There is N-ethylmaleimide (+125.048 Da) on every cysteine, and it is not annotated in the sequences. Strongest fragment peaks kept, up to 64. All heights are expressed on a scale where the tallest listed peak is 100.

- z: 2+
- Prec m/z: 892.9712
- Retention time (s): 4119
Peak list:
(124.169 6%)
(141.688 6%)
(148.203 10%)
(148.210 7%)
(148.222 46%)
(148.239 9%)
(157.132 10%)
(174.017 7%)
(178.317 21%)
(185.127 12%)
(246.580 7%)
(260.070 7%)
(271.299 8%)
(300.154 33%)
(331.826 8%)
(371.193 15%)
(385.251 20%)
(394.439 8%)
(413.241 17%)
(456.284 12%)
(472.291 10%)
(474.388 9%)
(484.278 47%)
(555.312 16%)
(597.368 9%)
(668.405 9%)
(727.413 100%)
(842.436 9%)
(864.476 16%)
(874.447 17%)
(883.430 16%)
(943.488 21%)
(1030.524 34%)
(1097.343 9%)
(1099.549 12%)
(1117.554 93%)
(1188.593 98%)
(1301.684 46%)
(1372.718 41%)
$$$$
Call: ALDIALASSTDPSASPLR
Certainty: near certain, 99%
Modified residues: none
Theoretical neutral mass: 1783.9316 Da
Error: -2.1 ppm
Matched intensity: 72%
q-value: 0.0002
Neutral mass: 1783.928 Da
Peptide ends: one end was not made by the enzyme
Stretches of unproven order: A1-L2, P12-A14, P16-R18
Identified fragments:
385.251  y3
472.291  y4
727.413  y7
842.436  y8
943.488  y9
1030.524  y10
1117.554  y11
1188.593  y12
1301.684  y13
1372.718  y14
185.127  b2
300.154  b3
413.241  b4
484.278  b5
597.368  b6
668.405  b7
1099.549  y11-H2O
157.132  a2
456.284  a5

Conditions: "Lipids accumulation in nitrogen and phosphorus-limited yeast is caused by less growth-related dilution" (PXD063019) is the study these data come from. Organisms in this study: Yarrowia lipolytica and Rhodotorula toruloides. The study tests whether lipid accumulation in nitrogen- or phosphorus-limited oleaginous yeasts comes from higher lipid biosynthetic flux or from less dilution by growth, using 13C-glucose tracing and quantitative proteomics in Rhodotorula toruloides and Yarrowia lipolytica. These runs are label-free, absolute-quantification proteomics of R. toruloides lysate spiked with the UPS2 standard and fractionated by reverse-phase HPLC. Digest: trypsin. Fragmentation method: HCD.